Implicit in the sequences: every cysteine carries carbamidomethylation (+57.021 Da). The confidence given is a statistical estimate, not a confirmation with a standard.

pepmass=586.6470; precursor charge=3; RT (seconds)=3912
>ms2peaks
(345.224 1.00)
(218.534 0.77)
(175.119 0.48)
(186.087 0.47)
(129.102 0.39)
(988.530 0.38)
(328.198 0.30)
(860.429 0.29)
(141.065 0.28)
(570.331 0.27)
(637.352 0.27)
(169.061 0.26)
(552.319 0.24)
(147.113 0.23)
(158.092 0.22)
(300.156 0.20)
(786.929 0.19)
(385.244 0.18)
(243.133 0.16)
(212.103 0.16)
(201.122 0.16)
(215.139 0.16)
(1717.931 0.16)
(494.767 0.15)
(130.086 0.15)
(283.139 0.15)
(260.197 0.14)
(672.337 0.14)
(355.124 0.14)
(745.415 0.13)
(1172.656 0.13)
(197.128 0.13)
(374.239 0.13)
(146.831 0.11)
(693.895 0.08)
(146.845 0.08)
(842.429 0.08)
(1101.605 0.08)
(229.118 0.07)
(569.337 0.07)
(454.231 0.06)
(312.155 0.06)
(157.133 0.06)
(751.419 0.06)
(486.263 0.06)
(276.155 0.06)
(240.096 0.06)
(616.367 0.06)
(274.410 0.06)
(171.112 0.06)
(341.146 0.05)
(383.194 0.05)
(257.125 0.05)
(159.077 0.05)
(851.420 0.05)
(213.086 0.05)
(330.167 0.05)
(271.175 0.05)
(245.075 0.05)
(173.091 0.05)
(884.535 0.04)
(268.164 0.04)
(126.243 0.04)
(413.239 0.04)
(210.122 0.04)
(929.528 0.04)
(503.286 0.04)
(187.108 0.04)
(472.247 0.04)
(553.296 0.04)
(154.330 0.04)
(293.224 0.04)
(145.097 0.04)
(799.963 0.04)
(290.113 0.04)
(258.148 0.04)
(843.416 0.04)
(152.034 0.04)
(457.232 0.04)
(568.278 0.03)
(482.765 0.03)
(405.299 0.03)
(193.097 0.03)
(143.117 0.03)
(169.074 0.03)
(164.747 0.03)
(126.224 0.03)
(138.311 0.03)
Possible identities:
#1 ANADLTAIKDELENLK | 99%
Elemental formula: C75H128N20O28
Theoretical neutral mass: 1756.9207 Da
Precursor mass error: -0.9 ppm
Measured neutral mass: 1756.919 Da
Peak assignments: y1-H2O at 129.102 | y1-NH3 at 130.086 | y1 at 147.113 | a2 at 158.092 | b2-NH3 at 169.061 | b2 at 186.087 | b3-NH3 at 240.096 | b3 at 257.125 | y2 at 260.197 | internal ADL at 300.156 | internal DLT-H2O at 312.155 | internal DLT at 330.167 | b4-NH3 at 355.124 | y3 at 374.239 | y4-NH3 at 486.263 | y8(2+) at 494.767 | y4 at 503.286 | b6-H2O at 568.278 | y5 at 616.367 | y11(2+) at 637.352 | y12(2+) at 693.895 | y6 at 745.415 | y13(2+) at 751.419 | y14(2+) at 786.929 | y7-H2O at 842.429 | y7-NH3 at 843.416 | y7 at 860.429 | y8 at 988.530 | y9 at 1101.605 | y10 at 1172.656

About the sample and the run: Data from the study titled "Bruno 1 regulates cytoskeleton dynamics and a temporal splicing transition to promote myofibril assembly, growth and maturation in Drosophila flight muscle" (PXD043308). The sample derives from Drosophila melanogaster. Protein digestion was performed with trypsin. The measurements used Q Exactive HF as the mass spectrometer and HCD for fragmentation.